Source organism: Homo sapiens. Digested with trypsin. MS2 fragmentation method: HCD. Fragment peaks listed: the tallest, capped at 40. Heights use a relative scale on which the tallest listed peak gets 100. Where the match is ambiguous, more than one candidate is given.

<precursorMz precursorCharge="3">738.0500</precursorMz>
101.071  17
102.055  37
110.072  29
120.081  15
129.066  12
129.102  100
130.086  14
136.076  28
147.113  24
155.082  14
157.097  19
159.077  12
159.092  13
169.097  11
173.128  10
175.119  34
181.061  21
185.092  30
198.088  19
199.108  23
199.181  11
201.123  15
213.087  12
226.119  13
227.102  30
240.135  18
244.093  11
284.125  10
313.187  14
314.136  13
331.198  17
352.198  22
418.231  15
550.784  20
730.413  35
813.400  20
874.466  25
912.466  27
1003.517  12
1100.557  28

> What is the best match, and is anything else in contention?
#1 SPEKIEEVLSPEGSPSKSPSK, 99%

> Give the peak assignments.
- 102.055: imm E
- 129.102: y(1)-H2O
- 130.086: y(1)-NH3
- 147.113: y(1)
- 157.097: a(2)
- 185.092: b(2)
- 284.125: int. PEG
- 313.187: y(3)-H2O
- 314.136: b(3)
- 331.198: y(3)
- 418.231: y(4)
- 550.784: y(11)++
- 730.413: y(7)
- 813.400: b(7)
- 874.466: y(9)
- 912.466: b(8)
- 1003.517: y(10)
- 1100.557: y(11)